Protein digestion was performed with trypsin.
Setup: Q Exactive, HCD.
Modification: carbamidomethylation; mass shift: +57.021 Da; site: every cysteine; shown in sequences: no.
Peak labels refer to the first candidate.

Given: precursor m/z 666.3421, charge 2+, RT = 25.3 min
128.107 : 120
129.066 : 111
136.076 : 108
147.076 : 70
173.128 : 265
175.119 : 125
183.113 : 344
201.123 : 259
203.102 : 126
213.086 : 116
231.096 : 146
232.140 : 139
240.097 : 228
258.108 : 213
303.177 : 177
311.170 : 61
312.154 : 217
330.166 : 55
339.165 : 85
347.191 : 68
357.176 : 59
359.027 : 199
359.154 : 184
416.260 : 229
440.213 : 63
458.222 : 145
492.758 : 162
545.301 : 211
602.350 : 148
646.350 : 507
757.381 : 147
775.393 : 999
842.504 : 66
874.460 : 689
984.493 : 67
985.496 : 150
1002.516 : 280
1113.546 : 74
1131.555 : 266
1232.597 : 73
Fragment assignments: y1 = 175.119; y2 = 232.140; y3 = 303.177; y4 = 416.260; y5 = 545.301; y6 = 646.350; y7 = 775.393; y8 = 874.460; y9 = 1002.516; y10 = 1131.555; y11 = 1232.597; b2 = 201.123; b3 = 330.166; b4 = 458.222; y7-H2O = 757.381; y9-NH3 = 985.496; y9-H2O++ = 492.758; y10-H2O = 1113.546; b2-H2O = 183.113; b3-H2O = 312.154; b4-H2O = 440.213; a2 = 173.128; AG internal = 129.066; TE-CO internal = 203.102; TE-H2O internal = 213.086; TE internal = 231.096; EQ-H2O internal = 240.097; EQ internal = 258.108; EQV-H2O internal = 339.165; EQV internal = 357.176; TEQ internal = 359.154
Shortlist:
  VTEQVETELAGR, near certain
Modifications: none | Molecular formula: C55H94N16O22 | Theoretical neutral mass: 1330.6729 Da | Precursor mass error: -2.4 ppm | Bond coverage: 11 of 11 | Observed mass: 1330.670 Da